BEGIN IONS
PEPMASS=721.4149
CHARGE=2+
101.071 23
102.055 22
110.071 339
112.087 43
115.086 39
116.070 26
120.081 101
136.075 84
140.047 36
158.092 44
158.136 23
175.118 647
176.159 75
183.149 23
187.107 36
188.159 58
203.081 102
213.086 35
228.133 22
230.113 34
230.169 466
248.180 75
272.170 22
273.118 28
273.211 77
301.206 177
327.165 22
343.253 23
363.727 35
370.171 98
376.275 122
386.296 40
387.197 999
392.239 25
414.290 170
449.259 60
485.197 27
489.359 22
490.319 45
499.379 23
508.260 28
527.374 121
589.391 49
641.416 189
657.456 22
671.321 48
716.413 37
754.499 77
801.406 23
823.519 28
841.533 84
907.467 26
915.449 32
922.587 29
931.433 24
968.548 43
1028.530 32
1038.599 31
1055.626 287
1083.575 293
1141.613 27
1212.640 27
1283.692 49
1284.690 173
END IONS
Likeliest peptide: (tmt)-ALLNLSVDPDR
Match confidence: firm, 99%
Chemical formula: C60[13C]4H109N16[15N]O20 | Theoretical neutral mass: 1440.8139 Da | From protein: Raptor N-terminal CASPase-like domain-containing protein (NEMVEDRAFT_v1g84846, A7RKM5) | Species: Nematostella vectensis | Residues whose order the peaks leave open: V7-D8, P9-D10
Ions assigned:
mz,ion
175.118,y1
387.197,y3
801.406,y7
915.449,y8
1028.530,y9
1141.613,y10
301.206,b1
414.290,b2
527.374,b3
641.416,b4
754.499,b5
841.533,b6
1055.626,b8
158.092,y1-17
273.118,y2-17
370.171,y3-17
485.197,y4-17
823.519,b6-18
922.587,b7-18
1038.599,b8-17
273.211,a1
386.296,a2
499.379,a3
187.107,internal SV
213.086,internal DP
228.133,internal LN
112.087,Imm-R-17
230.169,cleaved tag

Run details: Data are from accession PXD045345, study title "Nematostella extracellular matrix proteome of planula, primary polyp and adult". The sample was prepared from Nematostella vectensis. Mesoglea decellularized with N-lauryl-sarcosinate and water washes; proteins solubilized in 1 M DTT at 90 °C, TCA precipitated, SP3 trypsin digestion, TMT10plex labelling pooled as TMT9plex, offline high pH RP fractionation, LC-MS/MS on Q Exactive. Sample details: material: decellularized mesoglea (extracellular matrix). Proteolysis: trypsin. Measurements were performed with Q Exactive as the instrument.